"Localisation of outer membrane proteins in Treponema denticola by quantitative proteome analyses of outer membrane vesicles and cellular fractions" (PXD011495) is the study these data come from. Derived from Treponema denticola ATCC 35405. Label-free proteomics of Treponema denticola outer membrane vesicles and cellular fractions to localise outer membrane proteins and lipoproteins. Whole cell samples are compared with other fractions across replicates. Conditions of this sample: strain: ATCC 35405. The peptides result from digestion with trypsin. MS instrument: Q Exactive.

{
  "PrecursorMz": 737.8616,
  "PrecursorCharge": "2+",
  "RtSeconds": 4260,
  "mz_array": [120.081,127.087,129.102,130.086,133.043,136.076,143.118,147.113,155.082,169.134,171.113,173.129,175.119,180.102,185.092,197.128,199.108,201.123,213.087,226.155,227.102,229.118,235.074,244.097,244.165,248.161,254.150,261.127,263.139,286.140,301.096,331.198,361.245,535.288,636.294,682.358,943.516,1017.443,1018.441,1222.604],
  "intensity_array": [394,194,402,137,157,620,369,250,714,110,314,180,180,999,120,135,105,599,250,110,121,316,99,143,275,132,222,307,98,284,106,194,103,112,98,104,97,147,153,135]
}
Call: LM[+15.9949]LSM[+15.9949]YEDVLTK - 90%
PTMs: oxidation on M2 and oxidation on M5
Formula: C64H107N13O22S2
Monoisotopic mass: 1473.7095 Da
Mass error: -0.6 ppm
Intensity explained: 22%
Bonds covered: 4 of 11
Protein: Lipoprotein (TDE_2188, Q73KM9)
Organism: Treponema denticola
Observed mass: 1473.709 Da
Order not fixed by the main ion series: L1-M2, L3-V9
Fragment annotation: y1-18 at 129.102, y1-17 at 130.086, immonium Y at 136.076, y1 at 147.113, b2-64 at 197.128, y2 at 248.161, b2 at 261.127, y3 at 361.245